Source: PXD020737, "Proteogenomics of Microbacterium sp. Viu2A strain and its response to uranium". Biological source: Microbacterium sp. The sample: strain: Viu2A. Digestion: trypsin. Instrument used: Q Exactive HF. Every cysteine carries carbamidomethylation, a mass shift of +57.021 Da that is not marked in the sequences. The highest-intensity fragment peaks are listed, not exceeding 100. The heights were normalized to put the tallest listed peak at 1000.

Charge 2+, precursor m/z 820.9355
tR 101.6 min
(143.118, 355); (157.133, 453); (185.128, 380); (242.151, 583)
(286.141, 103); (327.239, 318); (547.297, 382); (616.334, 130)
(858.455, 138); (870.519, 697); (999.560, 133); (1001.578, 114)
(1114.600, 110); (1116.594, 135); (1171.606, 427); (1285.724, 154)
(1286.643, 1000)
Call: ALGIDGDEPIIGFAPR
Reliability: very strong, 99%
PTMs: none
Mass error: -0.3 ppm
Share of listed intensity explained: 76%
Bonds covered: 8 of 15
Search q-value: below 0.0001
Precursor neutral mass: 1639.856 Da
Stretches of unproven order: A1-L2, P9-I11, G12-R16
Fragment assignments: 157.133 -> a2, 185.128 -> b2, 242.151 -> b3, 286.141 -> internal GID, 547.297 -> y5, 870.519 -> y8, 999.560 -> y9, 1114.600 -> y10, 1171.606 -> y11, 1286.643 -> y12